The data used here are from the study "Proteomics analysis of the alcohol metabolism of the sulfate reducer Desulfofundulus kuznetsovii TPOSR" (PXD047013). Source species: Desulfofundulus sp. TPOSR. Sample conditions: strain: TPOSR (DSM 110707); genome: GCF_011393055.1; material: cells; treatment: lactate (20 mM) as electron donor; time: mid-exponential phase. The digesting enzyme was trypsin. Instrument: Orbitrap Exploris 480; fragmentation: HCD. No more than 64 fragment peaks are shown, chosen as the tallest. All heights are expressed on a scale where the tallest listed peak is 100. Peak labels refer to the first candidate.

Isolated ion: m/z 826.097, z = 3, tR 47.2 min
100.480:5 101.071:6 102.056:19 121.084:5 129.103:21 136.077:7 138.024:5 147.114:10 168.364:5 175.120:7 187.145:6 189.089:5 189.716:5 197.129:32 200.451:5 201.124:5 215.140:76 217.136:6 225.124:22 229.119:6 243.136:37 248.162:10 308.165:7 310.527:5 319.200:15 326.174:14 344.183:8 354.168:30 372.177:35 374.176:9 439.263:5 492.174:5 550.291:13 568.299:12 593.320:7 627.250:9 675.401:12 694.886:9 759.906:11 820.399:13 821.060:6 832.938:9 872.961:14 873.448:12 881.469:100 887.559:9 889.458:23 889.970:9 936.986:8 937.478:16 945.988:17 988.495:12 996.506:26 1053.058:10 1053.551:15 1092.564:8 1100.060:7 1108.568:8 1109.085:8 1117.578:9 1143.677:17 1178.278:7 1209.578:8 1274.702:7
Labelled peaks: none
First choice: none found